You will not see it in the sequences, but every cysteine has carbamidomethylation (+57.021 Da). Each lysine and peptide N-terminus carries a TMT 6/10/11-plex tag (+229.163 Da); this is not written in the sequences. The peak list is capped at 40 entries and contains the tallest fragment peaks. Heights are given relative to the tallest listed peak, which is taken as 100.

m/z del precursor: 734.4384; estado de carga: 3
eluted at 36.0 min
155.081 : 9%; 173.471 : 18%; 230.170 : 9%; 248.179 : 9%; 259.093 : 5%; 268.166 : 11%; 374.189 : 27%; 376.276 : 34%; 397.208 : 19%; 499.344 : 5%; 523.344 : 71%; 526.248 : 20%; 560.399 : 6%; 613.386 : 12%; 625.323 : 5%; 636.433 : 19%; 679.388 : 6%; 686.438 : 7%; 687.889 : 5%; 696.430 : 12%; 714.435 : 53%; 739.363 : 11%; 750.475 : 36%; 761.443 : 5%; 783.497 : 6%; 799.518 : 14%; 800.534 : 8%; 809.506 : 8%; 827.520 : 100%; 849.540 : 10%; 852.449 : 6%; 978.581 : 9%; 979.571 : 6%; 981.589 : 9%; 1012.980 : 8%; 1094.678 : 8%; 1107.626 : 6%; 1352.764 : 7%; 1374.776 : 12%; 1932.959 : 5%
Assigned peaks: 376.276 (y1 +K); 523.344 (y2 +F); 636.433 (y3 +I); 750.475 (y4 +N); 849.540 (y5 +V); 978.581 (y6 +E); 1107.626 (y7 +E); 1374.776 (y10 +PGI); 687.889 (y10++); 499.344 (b3 +LGV); 613.386 (b4 +N); 714.435 (b5 +T); 827.520 (b6 +I); 981.589 (b8 +PG); 1094.678 (b9 +I); 1352.764 (b11 +EE); 679.388 (y10-NH3++); 696.430 (b5-H2O); 809.506 (b6-H2O); 686.438 (a5); 155.081 (internal-PG); 259.093 (internal-EE); 268.166 (internal-IPG); 397.208 (internal-PGIE); 526.248 (internal-PGIEE); 625.323 (internal-PGIEEV); 230.170 (tag ion)
Sequence: LGVNTIPGIEEVNIFK, probability 99%
Formula: C96[13C]8H171N21[15N]2O28 | Calculated mass: 2200.2873 Da | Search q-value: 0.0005 | Organism: Chlamydomonas reinhardtii | Stretches of unproven order: L1-V3, P7-G8

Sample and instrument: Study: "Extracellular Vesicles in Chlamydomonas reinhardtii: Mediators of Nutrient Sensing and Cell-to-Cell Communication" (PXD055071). Species of origin: Chlamydomonas reinhardtii. Sample details: material: extracellular vesicles from culture medium. The enzyme used for digestion was trypsin. Spectra from Orbitrap Fusion, fragmentation method HCD.